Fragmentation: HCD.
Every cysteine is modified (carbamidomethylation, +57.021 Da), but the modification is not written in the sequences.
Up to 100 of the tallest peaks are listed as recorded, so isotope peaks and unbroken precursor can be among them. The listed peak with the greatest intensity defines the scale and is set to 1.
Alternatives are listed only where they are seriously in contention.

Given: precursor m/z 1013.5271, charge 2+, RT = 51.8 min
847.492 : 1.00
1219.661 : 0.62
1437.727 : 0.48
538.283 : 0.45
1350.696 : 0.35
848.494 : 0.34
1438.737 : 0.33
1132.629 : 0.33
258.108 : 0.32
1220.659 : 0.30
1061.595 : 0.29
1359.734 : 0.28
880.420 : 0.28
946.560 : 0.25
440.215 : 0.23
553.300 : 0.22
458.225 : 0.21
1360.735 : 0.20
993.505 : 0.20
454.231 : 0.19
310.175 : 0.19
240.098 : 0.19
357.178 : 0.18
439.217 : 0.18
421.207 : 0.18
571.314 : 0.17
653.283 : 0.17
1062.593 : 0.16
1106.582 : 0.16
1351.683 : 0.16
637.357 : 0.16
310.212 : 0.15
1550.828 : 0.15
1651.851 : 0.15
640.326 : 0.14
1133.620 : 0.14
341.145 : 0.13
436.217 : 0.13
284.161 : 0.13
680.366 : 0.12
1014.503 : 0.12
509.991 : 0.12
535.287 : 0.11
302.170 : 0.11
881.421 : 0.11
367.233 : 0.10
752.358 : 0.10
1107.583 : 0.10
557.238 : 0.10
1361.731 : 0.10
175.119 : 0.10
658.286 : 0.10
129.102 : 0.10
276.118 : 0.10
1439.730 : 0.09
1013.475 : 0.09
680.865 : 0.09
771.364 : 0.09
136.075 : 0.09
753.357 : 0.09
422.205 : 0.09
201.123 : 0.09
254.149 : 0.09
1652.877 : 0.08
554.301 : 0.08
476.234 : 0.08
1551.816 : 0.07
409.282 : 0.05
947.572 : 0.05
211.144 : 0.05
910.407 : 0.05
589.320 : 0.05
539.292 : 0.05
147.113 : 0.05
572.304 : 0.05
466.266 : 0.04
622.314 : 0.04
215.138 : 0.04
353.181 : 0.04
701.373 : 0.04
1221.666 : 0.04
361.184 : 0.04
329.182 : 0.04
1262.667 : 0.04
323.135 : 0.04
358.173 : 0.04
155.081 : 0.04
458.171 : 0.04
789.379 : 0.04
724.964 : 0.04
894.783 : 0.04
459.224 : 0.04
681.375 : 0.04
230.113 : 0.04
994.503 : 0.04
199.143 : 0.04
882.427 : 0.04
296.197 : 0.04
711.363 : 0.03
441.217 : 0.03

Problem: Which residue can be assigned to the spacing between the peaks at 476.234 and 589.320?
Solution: The distance between the peaks is 113.086, which fits the residue mass of leucine or isoleucine (L/I), 113.084.

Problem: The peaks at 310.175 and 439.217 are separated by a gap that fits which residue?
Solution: With a residue mass of 129.043, glutamate (E) matches the gap of 129.042.

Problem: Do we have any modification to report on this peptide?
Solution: No reportable modification.

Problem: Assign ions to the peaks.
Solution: 147.113 is y1 +K; 310.175 is y2 +Y; 439.217 is y3 +E; 538.283 is y4 +V; 637.357 is y5 +V; 847.492 is y7 +PL; 946.560 is y8 +V; 1061.595 is y9 +D; 1132.629 is y10 +A; 1219.661 is y11 +S; 1350.696 is y12 +M; 1437.727 is y13 +S; 1550.828 is y14 +L; 1651.851 is y15 +T; 276.118 is b3 +SST; 476.234 is b5 +VT; 589.320 is b6 +L; 129.102 is y1-H2O; 421.207 is y3-H2O; 258.108 is b3-H2O; 357.178 is b4-H2O; 458.225 is b5-H2O; 571.314 is b6-H2O; 789.379 is b8-H2O; 199.143 is internal VV; 201.123 is internal TV; 211.144 is internal PL; 215.138 is internal TL; 284.161 is internal TVT-H2O; 302.170 is internal TVT; 310.212 is internal VPL; 409.282 is internal VPLV; 136.075 is imm(Y); 459.224 is b5-H2O M+1; 539.292 is y4 M+1; 848.494 is y7 M+1; 1062.593 is y9 M+1; 1220.659 is y11 M+1; 1221.666 is y11 M+2; 1438.737 is y13 M+1; 1439.730 is y13 M+2

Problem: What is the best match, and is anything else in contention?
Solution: SSTVTLSMSADVPLVVEYK 99%

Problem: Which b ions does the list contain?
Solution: b3, b5 and b6.